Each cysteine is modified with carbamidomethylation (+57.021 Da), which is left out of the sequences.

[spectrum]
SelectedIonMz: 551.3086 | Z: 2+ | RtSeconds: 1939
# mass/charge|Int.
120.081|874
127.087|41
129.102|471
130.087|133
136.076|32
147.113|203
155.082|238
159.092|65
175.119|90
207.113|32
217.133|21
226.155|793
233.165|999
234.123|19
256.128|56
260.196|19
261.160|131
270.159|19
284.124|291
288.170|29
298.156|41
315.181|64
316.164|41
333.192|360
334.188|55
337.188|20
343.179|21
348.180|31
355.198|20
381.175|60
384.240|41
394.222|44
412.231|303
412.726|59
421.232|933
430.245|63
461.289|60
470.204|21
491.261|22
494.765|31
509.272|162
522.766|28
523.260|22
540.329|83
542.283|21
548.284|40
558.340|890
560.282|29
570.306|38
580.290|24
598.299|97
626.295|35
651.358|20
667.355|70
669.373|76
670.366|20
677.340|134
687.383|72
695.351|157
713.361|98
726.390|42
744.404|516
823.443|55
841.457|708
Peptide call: LFPGEPKWK
How sure: secure
Alternatives: none in contention
Mods: none
Error: +0.7 ppm
Share of listed intensity explained: 86%
Measured neutral mass: 1100.603 Da
Assigned peaks: immonium F (120.081) | internal PG-CO (127.087) | y1-H2O (129.102) | y1-NH3 (130.087) | y1 (147.113) | internal PG (155.082) | immonium W (159.092) | internal PK (226.155) | a2 (233.165) | b2 (261.160) | internal PGE (284.124) | y2-H2O (315.181) | y2-NH3 (316.164) | y2 (333.192) | internal EPK-H2O (337.188) | internal EPK (355.198) | internal PGEP (381.175) | y7-H2O^2+ (412.231) | y7^2+ (421.232) | y3 (461.289) | y8^2+ (494.765) | internal PGEPK (509.272) | y4-H2O (540.329) | y4 (558.340) | y5-H2O (669.373) | y5 (687.383) | internal PGEPKW (695.351) | y6-H2O (726.390) | y6 (744.404) | y7-H2O (823.443) | y7 (841.457)

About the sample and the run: Sample details: run type: standard. Fragmentation type: HCD. Origin: chemical peptide synthesis.